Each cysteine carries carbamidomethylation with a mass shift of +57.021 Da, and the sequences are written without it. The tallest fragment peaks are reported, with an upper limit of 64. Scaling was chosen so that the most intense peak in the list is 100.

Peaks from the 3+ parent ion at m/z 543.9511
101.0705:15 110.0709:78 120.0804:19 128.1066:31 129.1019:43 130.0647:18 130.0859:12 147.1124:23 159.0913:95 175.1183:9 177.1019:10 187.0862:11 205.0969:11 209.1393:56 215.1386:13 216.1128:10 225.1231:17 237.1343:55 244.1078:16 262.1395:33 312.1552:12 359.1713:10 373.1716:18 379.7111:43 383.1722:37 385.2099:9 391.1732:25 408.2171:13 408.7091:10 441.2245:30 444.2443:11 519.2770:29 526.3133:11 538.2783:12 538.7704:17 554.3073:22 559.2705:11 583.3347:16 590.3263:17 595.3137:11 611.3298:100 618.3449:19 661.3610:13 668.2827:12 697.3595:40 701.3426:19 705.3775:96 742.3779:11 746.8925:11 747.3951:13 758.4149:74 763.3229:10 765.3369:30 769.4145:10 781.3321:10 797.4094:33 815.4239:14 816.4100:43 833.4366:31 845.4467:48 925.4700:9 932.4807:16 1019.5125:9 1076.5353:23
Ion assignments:
m/z 147.1124: y1 +K
m/z 262.1395: y2 +D
m/z 519.2770: y4 +KE
m/z 618.3449: y5 +V
m/z 705.3775: y6 +S
m/z 833.4366: y7 +Q
m/z 1019.5125: y8 +W
m/z 1076.5353: y9 +G
m/z 538.7704: y9(2+)
m/z 595.3137: y10(2+) +L
m/z 697.3595: y12(2+) +GF
m/z 746.8925: y13(2+) +V
m/z 237.1343: b2 +HV
m/z 441.2245: b4 +GF
m/z 554.3073: b5 +L
m/z 611.3298: b6 +G
m/z 797.4094: b7 +W
m/z 925.4700: b8 +Q
m/z 129.1019: y1-H2O
m/z 130.0859: y1-NH3
m/z 373.1716: y3-H2O
m/z 815.4239: y7-H2O
m/z 816.4100: y7-NH3
m/z 408.2171: y7-H2O(2+)
m/z 408.7091: y7-NH3(2+)
m/z 209.1393: a2
m/z 526.3133: a5
m/z 583.3347: a6
m/z 769.4145: a7
m/z 538.2783: precursor-NH3(3+)
m/z 177.1019: GF-CO internal
m/z 205.0969: GF internal
m/z 216.1128: GW-CO internal
m/z 244.1078: GW internal
m/z 444.2443: SVKE internal
m/z 101.0705: Q immonium
m/z 110.0709: H immonium
m/z 120.0804: F immonium
m/z 159.0913: W immonium
m/z 747.3951: y13(2+) M+1
Putative peptide: HVGFLGWQSVKEDK (confidence 0.99)
Mods: none; Elemental formula: C75H112N20O21; Intensity explained: 69%; Cleavages seen: 11 of 13; Precursor neutral mass: 1628.831 Da; Specificity: one end was not made by the enzyme

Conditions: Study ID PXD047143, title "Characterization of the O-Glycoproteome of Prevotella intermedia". The sample derives from Prevotella intermedia ATCC 25611 = DSM 20706. Sample conditions: strain: ATCC 25611. Digestion protease: trypsin. Instrument: Orbitrap Fusion Lumos.